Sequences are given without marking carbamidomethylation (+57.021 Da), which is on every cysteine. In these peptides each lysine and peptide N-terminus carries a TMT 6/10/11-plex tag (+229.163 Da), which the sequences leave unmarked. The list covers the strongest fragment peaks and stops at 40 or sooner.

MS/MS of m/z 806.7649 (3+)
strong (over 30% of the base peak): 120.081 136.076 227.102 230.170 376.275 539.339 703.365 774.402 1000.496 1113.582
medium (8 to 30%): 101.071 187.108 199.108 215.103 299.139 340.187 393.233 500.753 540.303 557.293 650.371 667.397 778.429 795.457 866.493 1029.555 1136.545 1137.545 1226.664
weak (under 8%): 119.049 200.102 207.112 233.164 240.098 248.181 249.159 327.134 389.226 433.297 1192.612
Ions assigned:
  101.071 Q immonium
  120.081 F immonium
  136.076 Y immonium
  199.108 internal PE-CO
  200.102 internal AQ
  227.102 internal PE
  230.170 intact tag
  299.139 internal YY-CO
  327.134 internal YY
  340.187 internal PEL
  376.275 y1
  393.233 b1
  539.339 y2
  540.303 b2
  650.371 y3-NH3
  667.397 y3
  703.365 b3
  774.402 b4
  778.429 y4-NH3
  795.457 y4
  866.493 y5
  1000.496 b6
  1029.555 y6
  1113.582 b7
  1192.612 y7
  1226.664 b8
Candidates, best first:
1. YFYAPELLYYAQQYK (prob. 99%)
Mods: only the fixed ones | Calculated monoisotopic mass: 2417.2713 Da | Bond coverage: 13 of 14 | Observed mass: 2417.273 Da | Order not fixed by the main ion series: P5-E6

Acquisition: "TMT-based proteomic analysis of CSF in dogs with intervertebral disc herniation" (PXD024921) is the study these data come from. Organism(s): Canis lupus familiaris. Sample conditions: material: cerebrospinal fluid; multiplexed groups: intervertebral disc herniation and healthy control, with pooled internal standard. Cleavage enzyme: trypsin. Acquisition instrument: Q Exactive Plus.